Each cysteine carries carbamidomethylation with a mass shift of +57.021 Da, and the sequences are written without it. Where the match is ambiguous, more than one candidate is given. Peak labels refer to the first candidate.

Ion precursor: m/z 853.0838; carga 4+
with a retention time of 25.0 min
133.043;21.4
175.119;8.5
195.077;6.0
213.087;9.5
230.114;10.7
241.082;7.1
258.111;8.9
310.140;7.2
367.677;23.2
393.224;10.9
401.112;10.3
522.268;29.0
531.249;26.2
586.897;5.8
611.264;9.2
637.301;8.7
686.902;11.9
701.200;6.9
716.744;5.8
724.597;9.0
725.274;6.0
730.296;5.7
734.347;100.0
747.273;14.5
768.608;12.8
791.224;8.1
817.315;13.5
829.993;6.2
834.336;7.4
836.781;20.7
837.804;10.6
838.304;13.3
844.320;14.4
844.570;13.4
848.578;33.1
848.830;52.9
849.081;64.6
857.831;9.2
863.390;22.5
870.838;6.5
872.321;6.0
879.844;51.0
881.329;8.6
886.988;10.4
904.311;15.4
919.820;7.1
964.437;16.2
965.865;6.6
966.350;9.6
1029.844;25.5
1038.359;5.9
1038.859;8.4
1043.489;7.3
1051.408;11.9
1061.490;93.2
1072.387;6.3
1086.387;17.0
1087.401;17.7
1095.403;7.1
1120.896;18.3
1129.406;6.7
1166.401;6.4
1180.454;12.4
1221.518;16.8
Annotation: y1+ +R at 175.119, y3+ +AF at 393.224, y4+ +E at 522.268, y6+ +PD at 734.347, y6++ at 367.677, y7+ +E at 863.390, y8+ +T at 964.437, y9+ +P at 1061.490, y9++ at 531.249, y10+ +C at 1221.518, y10++ at 611.264, y14++ at 879.844, y16++ +GD at 965.865, y20++ at 1180.454, y26+++ at 1051.408, b2+ +QE at 258.111, b17++ at 1038.359, y9-H2O+ at 1043.489, y14-H2O++ at 870.838, b2-NH3+ at 241.082, b3-NH3+ at 401.112, b6-H2O+ at 791.224, b7-H2O+ at 904.311, b14-H2O++ at 817.315, b17-NH3++ at 1029.844, b18-NH3++ at 1086.387, b19-NH3++ at 1166.401, a2+ at 230.114, parent-H2O++++ at 848.578, parent-NH3++++ at 848.830, internal DP at 213.087, C(cam) immonium at 133.043, parent-NH3++++ isotope at 849.081, b17++ isotope at 1038.859
Sequence: QECCCALKGEGWGDPCELCPTEPDEAFR plus a potassium ion in place of a proton (+37.956 Da), site not determined, 0.90
Protein's organism: Homo sapiens

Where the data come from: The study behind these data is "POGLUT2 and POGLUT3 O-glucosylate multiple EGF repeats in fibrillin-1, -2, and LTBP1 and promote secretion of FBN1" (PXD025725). The sample was sourced from Homo sapiens. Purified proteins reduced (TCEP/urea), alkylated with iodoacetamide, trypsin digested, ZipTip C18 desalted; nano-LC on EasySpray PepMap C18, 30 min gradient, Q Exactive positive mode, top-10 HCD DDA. Sample conditions: strain: HEK293T; material: recombinant protein purified from conditioned medium; genotype: wild type; protein: FBN1 C-terminal fragment. Protease for the digest: trypsin. The spectra come from Q Exactive, and fragmentation was by HCD.